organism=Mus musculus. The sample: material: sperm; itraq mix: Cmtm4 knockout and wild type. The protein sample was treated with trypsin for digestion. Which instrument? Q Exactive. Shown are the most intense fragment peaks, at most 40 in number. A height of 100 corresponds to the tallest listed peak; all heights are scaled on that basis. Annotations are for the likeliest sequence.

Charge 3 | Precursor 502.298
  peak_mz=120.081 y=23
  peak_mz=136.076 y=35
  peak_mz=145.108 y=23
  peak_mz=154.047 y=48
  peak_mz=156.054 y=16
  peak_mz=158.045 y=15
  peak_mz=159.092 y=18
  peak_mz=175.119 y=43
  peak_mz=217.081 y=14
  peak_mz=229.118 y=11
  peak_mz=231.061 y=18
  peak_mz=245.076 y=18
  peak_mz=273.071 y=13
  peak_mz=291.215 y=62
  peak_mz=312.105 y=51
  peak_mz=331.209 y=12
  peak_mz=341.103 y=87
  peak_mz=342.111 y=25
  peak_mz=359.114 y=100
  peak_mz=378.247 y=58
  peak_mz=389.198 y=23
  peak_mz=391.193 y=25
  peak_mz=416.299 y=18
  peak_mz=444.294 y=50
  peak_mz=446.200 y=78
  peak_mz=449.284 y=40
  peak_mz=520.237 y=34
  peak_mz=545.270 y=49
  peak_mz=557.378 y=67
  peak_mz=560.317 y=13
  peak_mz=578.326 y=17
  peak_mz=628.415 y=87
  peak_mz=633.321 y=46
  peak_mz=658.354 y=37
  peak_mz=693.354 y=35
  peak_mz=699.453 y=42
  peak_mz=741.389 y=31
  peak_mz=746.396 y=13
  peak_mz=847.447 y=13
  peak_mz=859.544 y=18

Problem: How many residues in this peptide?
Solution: 12 residues.

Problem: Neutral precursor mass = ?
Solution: By the relation M = (m/z − 1.00728) × 3, M is 1503.872 Da.

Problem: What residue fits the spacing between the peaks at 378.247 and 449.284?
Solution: The residue matching the gap of 71.037 is alanine (A), residue mass 71.037.

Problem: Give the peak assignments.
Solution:
m/z 291.215: y1 +K[iTRAQ4plex]
m/z 378.247: y2 +S
m/z 449.284: y3 +A
m/z 578.326: y4 +E
m/z 693.354: y5 +D
m/z 331.209: b2 +[iTRAQ4plex]-VS
m/z 444.294: b3 +I
m/z 557.378: b4 +L
m/z 628.415: b5 +A
m/z 699.453: b6 +A
m/z 560.317: y4-H2O
m/z 416.299: a3
m/z 145.108: whole tag

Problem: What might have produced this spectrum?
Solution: {"[iTRAQ4plex]-VSILAAIDEASK[iTRAQ4plex]": "99%"}

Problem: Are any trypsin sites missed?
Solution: Zero missed sites.